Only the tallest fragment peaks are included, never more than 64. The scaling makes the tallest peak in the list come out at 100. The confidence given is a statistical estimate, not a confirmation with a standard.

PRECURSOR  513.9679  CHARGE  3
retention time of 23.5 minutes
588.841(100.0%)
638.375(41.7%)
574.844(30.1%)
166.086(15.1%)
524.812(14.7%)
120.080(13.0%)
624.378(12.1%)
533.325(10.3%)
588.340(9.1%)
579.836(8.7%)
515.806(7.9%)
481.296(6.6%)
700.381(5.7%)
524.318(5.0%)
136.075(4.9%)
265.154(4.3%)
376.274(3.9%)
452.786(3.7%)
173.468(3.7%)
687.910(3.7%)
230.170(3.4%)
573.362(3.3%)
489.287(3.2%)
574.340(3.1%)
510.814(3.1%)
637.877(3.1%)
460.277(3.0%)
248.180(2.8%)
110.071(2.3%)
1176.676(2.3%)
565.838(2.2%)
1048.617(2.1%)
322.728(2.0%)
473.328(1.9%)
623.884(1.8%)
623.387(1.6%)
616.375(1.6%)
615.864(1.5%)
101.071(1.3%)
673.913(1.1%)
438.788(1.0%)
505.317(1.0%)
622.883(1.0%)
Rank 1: (+229.16)-K(+229.16)GPYGSQVVF
Match probability: 99%
Alternatives: n/a
Calculated monoisotopic mass: 1538.8863 Da
Precursor mass error: -2.8 ppm
Bonds covered: 7 of 9
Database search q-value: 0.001
Observed mass: 1538.882 Da
Cleavage: one end was not made by the enzyme
Annotation:
588.841(100.0%) b7^2
638.375(41.7%) b8^2
574.844(30.1%) n/a
166.086(15.1%) y1
524.812(14.7%) b6^2
120.080(13.0%) immonium F
624.378(12.1%) n/a
533.325(10.3%) n/a
588.340(9.1%) n/a
579.836(8.7%) b7-H2O^2
515.806(7.9%) b6-H2O^2
481.296(6.6%) b5^2
700.381(5.7%) n/a
524.318(5.0%) n/a
136.075(4.9%) immonium Y
265.154(4.3%) y2
376.274(3.9%) n/a
452.786(3.7%) b4^2
173.468(3.7%) n/a
687.910(3.7%) b9^2
230.170(3.4%) intact tag
573.362(3.3%) n/a
489.287(3.2%) n/a
574.340(3.1%) n/a
510.814(3.1%) n/a
637.877(3.1%) n/a
460.277(3.0%) n/a
248.180(2.8%) n/a
110.071(2.3%) n/a
1176.676(2.3%) b7
565.838(2.2%) n/a
1048.617(2.1%) b6
322.728(2.0%) b2^2
473.328(1.9%) n/a
623.884(1.8%) n/a
623.387(1.6%) n/a
616.375(1.6%) n/a
615.864(1.5%) n/a
101.071(1.3%) immonium Q
673.913(1.1%) n/a
438.788(1.0%) n/a
505.317(1.0%) n/a
622.883(1.0%) n/a

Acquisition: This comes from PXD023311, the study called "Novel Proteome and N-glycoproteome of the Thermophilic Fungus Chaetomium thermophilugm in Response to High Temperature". Material from Thermochaetoides thermophila was analysed. Conditions of this sample: strain: CGMCC 3.17990; material: mycelium; medium: CCM medium; time: 3 days growth; temperature: 30, 50 and 55 °C mixed in one TMT set; fraction: 3. The protease used was trypsin. Acquisition: HCD on Q Exactive Plus.